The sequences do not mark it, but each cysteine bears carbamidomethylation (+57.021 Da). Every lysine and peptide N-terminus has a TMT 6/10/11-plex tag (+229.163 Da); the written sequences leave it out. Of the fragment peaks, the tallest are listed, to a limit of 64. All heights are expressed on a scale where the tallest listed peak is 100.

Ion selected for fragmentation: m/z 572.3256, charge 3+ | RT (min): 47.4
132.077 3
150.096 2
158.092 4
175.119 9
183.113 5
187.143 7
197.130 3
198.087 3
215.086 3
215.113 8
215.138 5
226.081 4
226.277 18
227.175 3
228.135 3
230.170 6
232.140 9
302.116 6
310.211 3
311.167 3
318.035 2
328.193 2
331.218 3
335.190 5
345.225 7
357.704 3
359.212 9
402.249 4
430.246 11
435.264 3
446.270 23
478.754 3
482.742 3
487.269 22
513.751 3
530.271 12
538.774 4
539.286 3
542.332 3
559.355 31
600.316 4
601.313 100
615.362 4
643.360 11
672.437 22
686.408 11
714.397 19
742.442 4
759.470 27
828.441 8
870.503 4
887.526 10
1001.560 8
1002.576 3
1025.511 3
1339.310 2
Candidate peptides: {"EAGNINQSLLTLGR": "99%"}
Mods: only the fixed ones; Theoretical neutral mass: 1713.9576 Da; Mass error: -1.6 ppm; Explained intensity: 77%; Backbone bonds with an ion: 13 of 13; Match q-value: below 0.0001; From protein: Kinesin-like protein KIF11 (KIF11, P52732); Protein positions: 284-297
Assignments: {"y1 +R": 175.12, "y2 +G": 232.14, "y3 +L": 345.23, "y4 +T": 446.27, "y5 +L": 559.36, "y6 +L": 672.44, "y7 +S": 759.47, "y8 +Q": 887.53, "y9 +N": 1001.56, "y12²⁺ +GNI": 643.36, "b1 +E": 359.21, "b2 +A": 430.25, "b3 +G": 487.27, "b4 +N": 601.31, "b5 +I": 714.40, "b6 +N": 828.44, "y1-NH3": 158.09, "y2-NH3": 215.11, "y3-NH3": 328.19, "y5-NH3": 542.33, "y7-NH3": 742.44, "y8-NH3": 870.50, "y8-H2O²⁺": 435.26, "b8-H2O": 1025.51, "a1": 331.22, "a2": 402.25, "internal LT-CO": 187.14, "internal LT": 215.14, "internal LL": 227.18, "internal NI": 228.14, "cleaved tag": 230.17}

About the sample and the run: Taxonomy: Homo sapiens. Sample details: strain: SaOS-2; material: osteosarcoma cells; tmt mix: MST4 overexpression and empty vector control, three replicates each. Enzyme used for proteolysis: trypsin. Acquisition: HCD on Orbitrap Fusion.